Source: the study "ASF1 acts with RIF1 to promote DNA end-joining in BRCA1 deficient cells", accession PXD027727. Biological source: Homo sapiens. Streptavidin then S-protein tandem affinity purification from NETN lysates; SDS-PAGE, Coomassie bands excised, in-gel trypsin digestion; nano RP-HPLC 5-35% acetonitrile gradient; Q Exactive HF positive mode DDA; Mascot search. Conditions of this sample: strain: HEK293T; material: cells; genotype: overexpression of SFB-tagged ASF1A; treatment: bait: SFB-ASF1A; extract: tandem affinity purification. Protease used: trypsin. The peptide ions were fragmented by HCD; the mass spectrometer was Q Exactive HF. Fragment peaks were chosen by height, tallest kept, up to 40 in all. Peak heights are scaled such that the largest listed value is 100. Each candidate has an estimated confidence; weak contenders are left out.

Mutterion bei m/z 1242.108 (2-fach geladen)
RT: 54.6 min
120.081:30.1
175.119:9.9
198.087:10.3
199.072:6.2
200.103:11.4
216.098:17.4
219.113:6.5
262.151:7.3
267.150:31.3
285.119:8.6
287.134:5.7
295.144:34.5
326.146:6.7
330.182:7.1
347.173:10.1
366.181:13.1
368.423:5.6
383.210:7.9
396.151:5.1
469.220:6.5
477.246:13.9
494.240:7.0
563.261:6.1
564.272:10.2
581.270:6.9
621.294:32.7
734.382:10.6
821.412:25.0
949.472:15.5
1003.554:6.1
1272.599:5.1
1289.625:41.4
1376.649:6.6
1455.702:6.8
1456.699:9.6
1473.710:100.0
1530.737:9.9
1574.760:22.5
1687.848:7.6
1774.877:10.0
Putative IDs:
* FFAQSQSLTPSPGWQSLGSSQSR [high, 99%]
Explained intensity: 89% | From protein: Trinucleotide repeat-containing gene 6A protein (TNRC6A, Q8NDV7) | Neutral mass: 2482.201 Da | Order taken from the database: P12-W14, S20-Q21
Fragment ions: 120.081: Imm-F | 175.119: y1 | 198.087: int. QS-H2O | 200.103: int. AQ | 216.098: int. QS | 219.113: int. FA | 262.151: y2 | 267.150: a2 | 287.134: int. AQS | 295.144: b2 | 347.173: int. FAQ | 366.181: b3 | 469.220: int. PGWQ | 477.246: y4 | 494.240: b4 | 563.261: b5-H2O | 564.272: y5 | 581.270: b5 | 621.294: y6 | 734.382: y7 | 821.412: y8 | 949.472: y9 | 1272.599: y12-NH3 | 1289.625: y12 | 1376.649: y13 | 1455.702: y14-H2O | 1456.699: y14-H2O iso1 | 1473.710: y14 | 1574.760: y15 | 1687.848: y16 | 1774.877: y17